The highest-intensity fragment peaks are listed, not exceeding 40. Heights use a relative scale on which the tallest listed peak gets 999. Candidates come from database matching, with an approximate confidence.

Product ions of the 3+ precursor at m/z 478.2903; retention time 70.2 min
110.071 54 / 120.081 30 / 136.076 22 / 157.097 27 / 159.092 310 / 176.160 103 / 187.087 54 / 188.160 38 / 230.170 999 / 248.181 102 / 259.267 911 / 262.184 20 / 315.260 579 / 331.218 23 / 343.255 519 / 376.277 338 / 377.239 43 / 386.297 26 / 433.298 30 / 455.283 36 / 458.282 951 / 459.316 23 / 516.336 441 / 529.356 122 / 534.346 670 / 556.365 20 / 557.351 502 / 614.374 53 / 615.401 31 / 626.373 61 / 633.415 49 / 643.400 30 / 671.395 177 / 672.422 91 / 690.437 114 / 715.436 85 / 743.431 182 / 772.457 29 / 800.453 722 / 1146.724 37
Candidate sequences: {"[TMT6plex]-IDVWGVGTK[TMT6plex]": "very strong"}
Modifications: a TMT 6/10/11-plex tag on the N-terminus and a TMT 6/10/11-plex tag on K9; Molecular formula: C61[13C]8H111N13[15N]2O17; Error: -0.1 ppm; Bonds covered: 7 of 8; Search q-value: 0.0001; Protein: Nicotinate phosphoribosyltransferase (pncB, O32090); Location: 311-319; Protein's organism: Bacillus subtilis; Observed mass: 1431.849 Da
Explained peaks:
110.071 54 = ? / 120.081 30 = ? / 136.076 22 = ? / 157.097 27 = int. GV / 159.092 310 = immonium W / 176.160 103 = ? / 187.087 54 = ? / 188.160 38 = ? / 230.170 999 = cleaved tag / 248.181 102 = ? / 259.267 911 = ? / 262.184 20 = ? / 315.260 579 = a1 / 331.218 23 = ? / 343.255 519 = b1 / 376.277 338 = y1 / 377.239 43 = ? / 386.297 26 = ? / 433.298 30 = ? / 455.283 36 = ? / 458.282 951 = b2 / 459.316 23 = y2-18 / 516.336 441 = y3-18 / 529.356 122 = a3 / 534.346 670 = y3 / 556.365 20 = ? / 557.351 502 = b3 / 614.374 53 = ? / 615.401 31 = y4-18 / 626.373 61 = ? / 633.415 49 = y4 / 643.400 30 = ? / 671.395 177 = ? / 672.422 91 = y5-18 / 690.437 114 = y5 / 715.436 85 = a4 / 743.431 182 = b4 / 772.457 29 = a5 / 800.453 722 = b5 / 1146.724 37 = ?

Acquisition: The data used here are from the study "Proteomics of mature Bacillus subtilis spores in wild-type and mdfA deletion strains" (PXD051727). Species of origin: Bacillus subtilis PY79. Sample details: strain: PY79; material: mature spores; extract: high pH reversed-phase peptide fraction; fraction: 6. The digesting enzyme was trypsin. The data come from Orbitrap Fusion.